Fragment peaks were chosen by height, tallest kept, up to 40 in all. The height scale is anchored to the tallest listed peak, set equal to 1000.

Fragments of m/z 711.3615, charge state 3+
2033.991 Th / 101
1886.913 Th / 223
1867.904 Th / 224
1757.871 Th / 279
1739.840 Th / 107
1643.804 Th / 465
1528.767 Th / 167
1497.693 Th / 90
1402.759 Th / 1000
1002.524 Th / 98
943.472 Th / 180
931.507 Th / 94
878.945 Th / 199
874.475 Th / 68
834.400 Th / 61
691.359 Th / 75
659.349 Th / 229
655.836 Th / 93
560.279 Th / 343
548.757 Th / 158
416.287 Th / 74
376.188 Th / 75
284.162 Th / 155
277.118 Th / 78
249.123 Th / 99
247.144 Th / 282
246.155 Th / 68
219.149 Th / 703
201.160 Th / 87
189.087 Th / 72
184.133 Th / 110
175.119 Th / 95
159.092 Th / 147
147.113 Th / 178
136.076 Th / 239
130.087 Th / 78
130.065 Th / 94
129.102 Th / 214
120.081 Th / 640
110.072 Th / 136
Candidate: VFEIDFAHNQPSH(+57.02)HGVIK - 0.30; alternatively VFEIDFAHNQPSHH(+57.02)GVIK - 0.30; alternatively VFEIDFAH(+57.02)NQPSHHGVIK - 0.10
Same sequence; the site is what is uncertain.
Measured neutral mass: 2131.063 Da
Peak assignments (top candidate):
y1+ +K 147.113
y4+ +GVI 416.287
y8+ 931.507
y11++ +HNQ 655.836
y12++ +A 691.359
y13+ +F 1528.767
y14+ +D 1643.804
y15++ +I 878.945
y16++ +E 943.472
b2+ +VF 247.144
b3+ +E 376.188
y1-H2O+ 129.102
y1-NH3+ 130.087
y15-NH3+ 1739.840
y16-H2O+ 1867.904
a2+ 219.149
int(FE-CO) 249.123
int(FE) 277.118
imm. H 110.072
imm. F 120.081

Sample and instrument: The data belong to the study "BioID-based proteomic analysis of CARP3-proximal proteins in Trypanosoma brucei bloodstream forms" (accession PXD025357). Taxon: Trypanosoma brucei. The sample: material: cells; time: bloodstream form. Enzyme: trypsin. The mass spectrometer was Q Exactive. Fragment peaks have been charge-reduced to 1+ wherever their charge could be determined.